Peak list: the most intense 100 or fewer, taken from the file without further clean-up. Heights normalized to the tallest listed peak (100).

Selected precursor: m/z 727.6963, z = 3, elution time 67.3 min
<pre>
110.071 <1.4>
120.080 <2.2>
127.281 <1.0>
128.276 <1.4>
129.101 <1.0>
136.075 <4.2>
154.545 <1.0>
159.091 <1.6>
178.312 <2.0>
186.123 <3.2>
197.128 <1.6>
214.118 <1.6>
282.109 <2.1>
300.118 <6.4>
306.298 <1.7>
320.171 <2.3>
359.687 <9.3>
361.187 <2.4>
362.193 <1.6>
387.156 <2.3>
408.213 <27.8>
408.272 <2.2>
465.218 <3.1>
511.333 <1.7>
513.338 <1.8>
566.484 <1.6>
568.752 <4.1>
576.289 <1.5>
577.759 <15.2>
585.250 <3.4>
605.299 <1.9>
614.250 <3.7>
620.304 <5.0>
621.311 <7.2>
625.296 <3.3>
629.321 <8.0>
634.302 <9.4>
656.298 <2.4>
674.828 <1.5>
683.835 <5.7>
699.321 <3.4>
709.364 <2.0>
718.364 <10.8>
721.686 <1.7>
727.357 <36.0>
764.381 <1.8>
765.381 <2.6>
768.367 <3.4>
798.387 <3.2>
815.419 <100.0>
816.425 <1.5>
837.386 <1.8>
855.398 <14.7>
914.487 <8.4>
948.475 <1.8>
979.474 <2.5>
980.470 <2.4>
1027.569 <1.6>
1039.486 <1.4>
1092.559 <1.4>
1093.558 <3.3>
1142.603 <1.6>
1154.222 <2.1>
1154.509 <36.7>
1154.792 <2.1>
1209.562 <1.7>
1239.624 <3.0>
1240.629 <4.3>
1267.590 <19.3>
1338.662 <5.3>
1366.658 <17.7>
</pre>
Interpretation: YRPTSYSPSDIVPPPYWR (0.99)
Molecular formula: C103H145N25O28
Share of listed intensity explained: 72%
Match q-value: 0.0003
Measured neutral mass: 2180.067 Da
Residues the ladder does not order: Y1-R2, P3-S5, P8-S9, P15-R18
Peak identities: 621.311: y4 | 718.364: y5 | 359.687: y5^2+ | 815.419: y6 | 408.213: y6^2+ | 914.487: y7 | 1027.569: y8 | 1142.603: y9 | 320.171: b2 | 605.299: b5 | 768.367: b6 | 855.398: b7 | 1039.486: b9 | 1154.509: b10 | 577.759: b10^2+ | 1267.590: b11 | 634.302: b11^2+ | 1366.658: b12 | 683.835: b12^2+ | 798.387: y6-NH3 | 837.386: b7-H2O | 568.752: b10-H2O^2+ | 625.296: b11-H2O^2+ | 674.828: b12-H2O^2+ | 1338.662: a12 | 721.686: prec-H2O^3+ | 197.128: internal VP | 282.109: internal PSD-H2O | 300.118: internal PSD | 136.075: immonium Y | 159.091: immonium W | 816.425: y6 isotope

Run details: The study covers Yarrowia lipolytica and Rhodotorula toruloides. Sample conditions: strain: IFO0880; material: cells; method: label-free data-dependent acquisition, Orbitrap Fusion Lumos. Enzyme: trypsin. Dissociation method: HCD.